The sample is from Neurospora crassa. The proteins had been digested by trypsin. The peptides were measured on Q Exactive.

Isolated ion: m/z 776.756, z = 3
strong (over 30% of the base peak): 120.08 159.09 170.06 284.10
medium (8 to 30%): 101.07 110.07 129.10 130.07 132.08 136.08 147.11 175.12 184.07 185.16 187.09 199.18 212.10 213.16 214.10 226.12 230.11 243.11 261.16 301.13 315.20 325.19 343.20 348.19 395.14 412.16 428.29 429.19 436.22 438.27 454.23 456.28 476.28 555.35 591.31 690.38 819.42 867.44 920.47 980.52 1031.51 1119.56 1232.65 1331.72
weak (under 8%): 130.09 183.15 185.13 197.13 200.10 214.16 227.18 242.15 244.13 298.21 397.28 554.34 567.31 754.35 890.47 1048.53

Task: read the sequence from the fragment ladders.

Precursor: m/z 776.756; charge: 3+; neutral mass: 2327.246 Da.

Here is the y series, read from the C-terminus and starting from water plus a proton (19.018):
y1 147.11: +128.09 = K
y2 261.16: +114.05 = N
y3 348.19: +87.03 = S
y4 476.28: +128.09 = K
y5 591.31: +115.03 = D
y6 690.38: +99.07 = V
y7 819.42: +129.04 = E
y8 920.47: +101.05 = T
y9 1048.53: +128.06 = Q
y10 1119.56: +71.03 = A
y11 1232.65: +113.09 = L/I
y12 1331.72: +99.07 = V
Step from the last y ion to MH+: 996.53 = unidentified residues

b series from the N-terminal end, starting value H+ (1.007):
b2 301.13: +300.12 = maybe H + Y, or N + W; order not shown
b3 429.19: +128.06 = Q

Joining the ladders at b 429.19 and y 1331.72: 568.35 = unidentified residues

These singly charged ions give only part of the sequence: (300.12 Da)Q(568.35 Da)VLAQTEVDKSNK. L is written for L/I.

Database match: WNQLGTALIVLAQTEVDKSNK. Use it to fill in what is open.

WN accounts for the 300.12 gap (calc. 300.122).
LGTALI accounts for the 568.35 gap (calc. 568.358).
Peptide mass: 2327.249 Da (calculated).

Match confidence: near certain
Annotation:
  147.11 y1
  261.16 y2
  348.19 y3
  476.28 y4
  591.31 y5
  690.38 y6
  819.42 y7
  920.47 y8
  1048.53 y9
  1119.56 y10
  1232.65 y11
  1331.72 y12
  301.13 b2
  429.19 b3
  129.10 y1-H2O
  130.09 y1-NH3
  244.13 y2-NH3
  1031.51 y9-NH3
  284.10 b2-NH3
  412.16 b3-NH3
  754.35 b7-NH3
  867.44 b8-NH3
  980.52 b9-NH3
  185.13 internal AL
  185.16 internal IV-CO
  199.18 internal LI-CO
  200.10 internal AQ
  212.10 internal QT-H2O
  213.16 internal IV
  214.16 internal QL-CO
  227.18 internal LI
  230.11 internal QT
  242.15 internal QL
  243.11 internal NQ
  298.21 internal ALI
  343.20 internal VDK
  397.28 internal ALIV
  101.07 immonium Q
  159.09 immonium W